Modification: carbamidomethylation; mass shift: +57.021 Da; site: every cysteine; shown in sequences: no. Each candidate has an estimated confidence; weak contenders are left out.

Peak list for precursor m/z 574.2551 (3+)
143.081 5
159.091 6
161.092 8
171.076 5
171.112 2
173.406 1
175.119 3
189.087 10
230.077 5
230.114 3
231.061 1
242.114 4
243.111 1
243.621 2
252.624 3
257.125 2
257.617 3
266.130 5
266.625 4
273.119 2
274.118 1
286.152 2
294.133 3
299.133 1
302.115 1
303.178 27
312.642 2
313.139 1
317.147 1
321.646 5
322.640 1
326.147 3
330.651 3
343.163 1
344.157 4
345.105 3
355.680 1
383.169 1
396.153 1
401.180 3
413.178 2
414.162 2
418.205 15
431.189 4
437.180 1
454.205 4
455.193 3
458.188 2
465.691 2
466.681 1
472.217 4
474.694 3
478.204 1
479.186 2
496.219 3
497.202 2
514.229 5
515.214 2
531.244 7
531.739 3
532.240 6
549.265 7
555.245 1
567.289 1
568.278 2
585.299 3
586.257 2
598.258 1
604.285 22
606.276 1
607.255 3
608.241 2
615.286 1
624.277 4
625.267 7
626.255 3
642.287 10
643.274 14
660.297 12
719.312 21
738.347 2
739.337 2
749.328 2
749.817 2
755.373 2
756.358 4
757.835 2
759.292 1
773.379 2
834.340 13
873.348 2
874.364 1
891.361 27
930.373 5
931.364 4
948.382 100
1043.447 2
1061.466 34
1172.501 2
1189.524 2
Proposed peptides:
1. STAGNTQLGGDDWDQR: 0.99
Elemental formula: C69H105N23O29
Calculated mass: 1719.7449 Da
Precursor mass error: -0.8 ppm
Backbone bonds with an ion: 13 of 15
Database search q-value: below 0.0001
Protein match: Chaperone protein DnaK (dnaK, A0A0D8FY77)
Position in protein: 192-207
Taxon: Ferrimicrobium acidiphilum
Precursor neutral mass: 1719.743 Da
Assigned peaks: 159.091 imm(W); 161.092 a2; 171.076 b2-18; 171.112 int. LG; 175.119 y1; 189.087 b2; 230.077 int. GGD; 230.114 int. TQ; 231.061 int. DD; 242.114 b3-18; 243.111 int. AGN; 273.119 int. GNT; 274.118 int. DW-28; 286.152 y2-17; 294.133 y4-17^2; 299.133 b4-18; 302.115 int. DW; 303.178 y2; 317.147 b4; 326.147 int. NTQ-18; 343.163 int. LGGD; 344.157 int. NTQ; 345.105 int. GGDD; 401.180 y3-17; 413.178 b5-18; 414.162 b5-17; 418.205 y3; 431.189 b5; 437.180 y7-18^2; 465.691 y8-18^2; 474.694 y8^2; 514.229 b6-18; 515.214 b6-17; 532.240 b6; 586.257 y10-18^2; 604.285 y4; 642.287 b7-18; 643.274 b7-17; 660.297 b7; 719.312 y5; 755.373 b8-18; 756.358 b8-17; 757.835 y14-18^2; 773.379 b8; 834.340 y6; 873.348 y7-18; 891.361 y7; 930.373 y8-18; 931.364 y8-17; 948.382 y8; 1043.447 y9-18; 1061.466 y9; 1172.501 y10-17; 1189.524 y10

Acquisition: Sample origin: Ferrimicrobium acidiphilum DSM 19497. The proteins were cleaved with trypsin. Fragmentation by HCD; spectra measured on Orbitrap Fusion.